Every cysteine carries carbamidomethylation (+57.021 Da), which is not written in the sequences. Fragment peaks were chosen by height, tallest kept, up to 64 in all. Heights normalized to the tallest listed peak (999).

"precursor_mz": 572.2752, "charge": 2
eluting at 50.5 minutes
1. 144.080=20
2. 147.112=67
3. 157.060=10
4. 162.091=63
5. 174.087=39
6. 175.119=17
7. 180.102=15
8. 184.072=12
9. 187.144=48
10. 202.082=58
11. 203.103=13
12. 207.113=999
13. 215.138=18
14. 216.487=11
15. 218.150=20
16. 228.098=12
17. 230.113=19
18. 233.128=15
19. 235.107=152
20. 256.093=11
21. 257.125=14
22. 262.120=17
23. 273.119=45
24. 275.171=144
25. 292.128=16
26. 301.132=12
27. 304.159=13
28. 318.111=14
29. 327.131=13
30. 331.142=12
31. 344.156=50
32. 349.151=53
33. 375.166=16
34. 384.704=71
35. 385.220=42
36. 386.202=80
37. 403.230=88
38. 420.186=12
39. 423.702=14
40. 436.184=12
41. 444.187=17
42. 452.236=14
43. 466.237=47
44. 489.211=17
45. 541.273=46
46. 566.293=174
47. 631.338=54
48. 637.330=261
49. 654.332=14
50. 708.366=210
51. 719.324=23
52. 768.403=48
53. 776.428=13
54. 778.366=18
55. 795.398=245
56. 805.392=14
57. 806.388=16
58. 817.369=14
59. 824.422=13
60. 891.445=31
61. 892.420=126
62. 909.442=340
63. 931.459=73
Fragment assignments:
147.112 → y1
218.150 → y2
275.171 → y3
403.230 → y4
566.293 → y5
637.330 → y6
708.366 → y7
795.398 → y8
909.442 → y9
235.107 → b2
349.151 → b3
436.184 → b4
385.220 → y4-18
386.202 → y4-17
778.366 → y8-17
892.420 → y9-17
331.142 → b3-18
489.211 → b5-18
207.113 → a2
174.087 → int NS-28
184.072 → int NS-18
202.082 → int NS
230.113 → int SAA
257.125 → int QGA
262.120 → int FN
273.119 → int NSA
292.128 → int YQ
344.156 → int NSAA
420.186 → int FNSA
Candidate sequences: {"SFNSAAYQGAK": "99%"}
Formula: C50H74N14O17
Cleavages seen: 9 of 10
Protein match: BMP family ABC transporter substrate-binding protein (B9G79_16100, A0A1Z3NBX7)
Taxon: Bdellovibrio bacteriovorus
Residues whose order the peaks leave open: S1-F2

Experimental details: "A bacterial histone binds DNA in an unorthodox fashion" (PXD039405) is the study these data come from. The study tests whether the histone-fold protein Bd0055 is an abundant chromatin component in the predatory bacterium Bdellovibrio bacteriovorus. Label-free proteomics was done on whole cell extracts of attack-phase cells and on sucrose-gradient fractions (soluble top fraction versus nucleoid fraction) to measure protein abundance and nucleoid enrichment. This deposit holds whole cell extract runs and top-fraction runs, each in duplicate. Digestion was done with trypsin. The fragmentation method was HCD.